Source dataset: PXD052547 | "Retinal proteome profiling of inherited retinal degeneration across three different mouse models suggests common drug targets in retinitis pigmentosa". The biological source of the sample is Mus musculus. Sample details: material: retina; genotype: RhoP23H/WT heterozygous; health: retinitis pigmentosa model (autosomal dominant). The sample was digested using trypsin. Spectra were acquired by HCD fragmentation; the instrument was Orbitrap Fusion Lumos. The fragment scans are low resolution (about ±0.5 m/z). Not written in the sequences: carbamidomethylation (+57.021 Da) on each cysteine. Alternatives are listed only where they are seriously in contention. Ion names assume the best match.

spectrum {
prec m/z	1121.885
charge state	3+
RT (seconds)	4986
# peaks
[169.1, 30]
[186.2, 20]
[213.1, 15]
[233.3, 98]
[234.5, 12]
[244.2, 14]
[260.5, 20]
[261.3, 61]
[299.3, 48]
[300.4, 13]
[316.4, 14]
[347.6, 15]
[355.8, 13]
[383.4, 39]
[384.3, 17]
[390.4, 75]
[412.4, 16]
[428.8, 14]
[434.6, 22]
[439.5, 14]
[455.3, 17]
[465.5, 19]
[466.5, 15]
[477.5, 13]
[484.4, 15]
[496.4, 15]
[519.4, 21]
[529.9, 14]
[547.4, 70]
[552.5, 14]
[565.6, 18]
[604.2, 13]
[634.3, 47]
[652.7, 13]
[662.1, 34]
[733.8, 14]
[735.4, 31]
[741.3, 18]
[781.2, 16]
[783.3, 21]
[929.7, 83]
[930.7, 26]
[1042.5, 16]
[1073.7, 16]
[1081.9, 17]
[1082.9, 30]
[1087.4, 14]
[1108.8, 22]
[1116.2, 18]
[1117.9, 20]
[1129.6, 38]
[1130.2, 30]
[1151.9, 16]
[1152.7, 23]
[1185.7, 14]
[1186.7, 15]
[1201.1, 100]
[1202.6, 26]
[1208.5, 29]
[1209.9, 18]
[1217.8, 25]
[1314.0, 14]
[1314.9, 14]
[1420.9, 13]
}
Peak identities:
233.3 a2
260.5 y2 or b4++
261.3 b2
347.6 y3
390.4 b3
434.6 y4
465.5 y9++
519.4 b4
547.4 y5
565.6 y11++
634.3 b5
735.4 b6
741.3 y15-H2O++
929.7 y9
930.7 y9 13C
1108.8 b20-H2O++
1117.9 b20++
1129.6 y11
1185.7 y23++
1201.1 y12
1217.8 b22++
1314.0 y13
1314.9 y25++
Candidate: M[Oxidation]IEEDTEEEEDKASVLGQLASLPGLDLSSLK isolated at M+1 [strong, 90%]
Molecular formula: C142H236N34O57S | Calculated monoisotopic mass: 3361.6334 Da | Bonds covered: 13 of 30 | Organism: Mus musculus | Order taken from the database: M1-I2, E9-Q18, S21-L22, P23-D26, S29-K31